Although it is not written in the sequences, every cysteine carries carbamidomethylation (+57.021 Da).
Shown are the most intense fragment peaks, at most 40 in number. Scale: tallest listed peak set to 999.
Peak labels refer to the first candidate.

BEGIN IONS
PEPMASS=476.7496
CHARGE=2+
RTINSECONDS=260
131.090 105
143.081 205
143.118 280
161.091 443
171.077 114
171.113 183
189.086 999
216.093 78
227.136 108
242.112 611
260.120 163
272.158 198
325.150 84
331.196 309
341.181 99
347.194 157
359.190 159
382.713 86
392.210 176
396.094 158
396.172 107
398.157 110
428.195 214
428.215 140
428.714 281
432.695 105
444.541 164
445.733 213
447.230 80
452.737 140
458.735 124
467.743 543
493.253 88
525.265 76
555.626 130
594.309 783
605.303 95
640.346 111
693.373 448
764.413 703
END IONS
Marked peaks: int AV-CO 143.118, a(2) 161.091, b(2)-H2O 171.077, int AV 171.113, b(2) 189.086, b(3)-H2O 242.112, b(3) 260.120, int TAV 272.158, a(4) 331.196, b(4)-H2O 341.181, y(7)²⁺ 347.194, b(4) 359.190, y(8)²⁺ 382.713, y(4) 392.210, parent-H2O²⁺ 467.743, y(5) 493.253, y(6) 594.309, y(7) 693.373, y(8) 764.413
Top hit: STAVTTSSAK
Confidence: firm
Formula: C38H69N11O17 | Calculated monoisotopic mass: 951.4873 Da | Precursor mass error: -2.8 ppm | Intensity explained: 70% | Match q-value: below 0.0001 | Organism: Homo sapiens | Observed mass: 951.485 Da

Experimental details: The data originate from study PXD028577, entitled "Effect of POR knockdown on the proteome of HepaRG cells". The sample under study is from Homo sapiens. Sample details: strain: HepaRG; material: differentiated HepaRG cells. Cleavage enzyme: trypsin. The mass spectrometer used for acquisition was 6550 iFunnel Q-TOF LC/MS.